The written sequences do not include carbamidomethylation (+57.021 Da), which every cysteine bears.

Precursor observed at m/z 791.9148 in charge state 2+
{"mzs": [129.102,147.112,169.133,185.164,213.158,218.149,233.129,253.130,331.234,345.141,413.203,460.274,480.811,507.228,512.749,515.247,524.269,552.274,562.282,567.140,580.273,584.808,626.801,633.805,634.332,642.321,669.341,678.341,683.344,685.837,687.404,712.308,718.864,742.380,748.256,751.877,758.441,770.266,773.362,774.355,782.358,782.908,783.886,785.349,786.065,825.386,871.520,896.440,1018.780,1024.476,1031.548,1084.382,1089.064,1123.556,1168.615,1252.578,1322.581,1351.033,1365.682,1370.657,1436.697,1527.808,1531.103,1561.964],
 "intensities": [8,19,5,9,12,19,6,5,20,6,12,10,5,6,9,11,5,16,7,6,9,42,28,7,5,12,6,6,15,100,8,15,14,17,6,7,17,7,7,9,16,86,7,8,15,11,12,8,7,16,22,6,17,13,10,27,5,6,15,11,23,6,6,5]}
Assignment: VLSDHCLAQVELAK - 0.99
Molecular formula: C68H115N19O22S
Precursor mass error: -2.2 ppm
Share of listed intensity explained: 75%
Order taken from the database: none
Peak labels:
y1-18 129.102
y1 147.112
a2 185.164
b2 213.158
y2 218.149
y3 331.234
b7^2+ 413.203
y4 460.274
b9^2+ 512.749
b5 552.274
b10^2+ 562.282
y10^2+ 584.808
b11^2+ 626.801
y11-17^2+ 633.805
y11^2+ 642.321
b12^2+ 683.344
y12^2+ 685.837
y6 687.404
b6 712.308
b13^2+ 718.864
y13^2+ 742.380
y7 758.441
parent-18^2+ 782.908
b7 825.386
y8 871.520
b8 896.440
b9 1024.476
y9 1031.548
b10 1123.556
y10 1168.615
b11 1252.578
b12 1365.682
y12 1370.657
b13 1436.697

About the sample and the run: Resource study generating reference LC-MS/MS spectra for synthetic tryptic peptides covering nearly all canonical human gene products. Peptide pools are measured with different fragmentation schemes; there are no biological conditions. Sample details: run type: standard. Tandem mass spectra were obtained by HCD. Sample: chemically synthesised peptides.